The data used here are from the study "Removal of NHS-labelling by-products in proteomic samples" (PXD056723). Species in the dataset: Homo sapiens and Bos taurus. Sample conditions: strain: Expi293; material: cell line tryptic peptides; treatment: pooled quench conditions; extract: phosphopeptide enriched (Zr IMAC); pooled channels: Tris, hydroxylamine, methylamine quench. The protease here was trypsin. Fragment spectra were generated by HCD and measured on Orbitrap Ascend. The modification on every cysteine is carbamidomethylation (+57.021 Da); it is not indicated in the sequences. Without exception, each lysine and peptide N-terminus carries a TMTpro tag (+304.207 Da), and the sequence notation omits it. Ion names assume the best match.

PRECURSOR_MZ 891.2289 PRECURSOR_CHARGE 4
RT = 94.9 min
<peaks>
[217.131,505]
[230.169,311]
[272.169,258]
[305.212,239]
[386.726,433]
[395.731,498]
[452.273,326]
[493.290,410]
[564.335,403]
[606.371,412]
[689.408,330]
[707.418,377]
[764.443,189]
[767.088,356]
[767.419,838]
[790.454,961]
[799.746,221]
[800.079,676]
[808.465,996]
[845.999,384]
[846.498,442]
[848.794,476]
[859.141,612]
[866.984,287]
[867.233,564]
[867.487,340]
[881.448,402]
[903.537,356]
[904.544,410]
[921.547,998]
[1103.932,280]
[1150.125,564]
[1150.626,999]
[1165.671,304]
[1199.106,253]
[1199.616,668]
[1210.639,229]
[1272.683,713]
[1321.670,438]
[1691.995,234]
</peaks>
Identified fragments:
  272.17 y2
  305.21 whole tag
  493.29 b2
  564.34 y10+++
  606.37 b3
  689.41 b4-H2O
  707.42 b4
  790.45 b5-H2O
  799.75 y17+++
  808.47 b5
  846.00 y10++
  846.50 y10++ isotope
  903.54 b6-H2O
  904.54 y5
  921.55 b6
  1150.13 y17-H3PO4++
  1150.63 y17-H3PO4++ isotope
  1165.67 b8
  1199.11 y17++
  1199.62 y17++ isotope
Proposed sequence: STLTTLPFPGAEANS[+79.9663]PGKAEAEKPR (90%)
Mods: phosphorylation on S15
Formula: C136[13C]21H257N34[15N]6O50P
Calculated mass: 3560.9061 Da
Share of listed intensity explained: 53%
Measured neutral mass: 3560.886 Da
Residues whose order the peaks leave open: S1-T2, P7-F8, P9-S15, P16-E20, A21-K23, P24-R25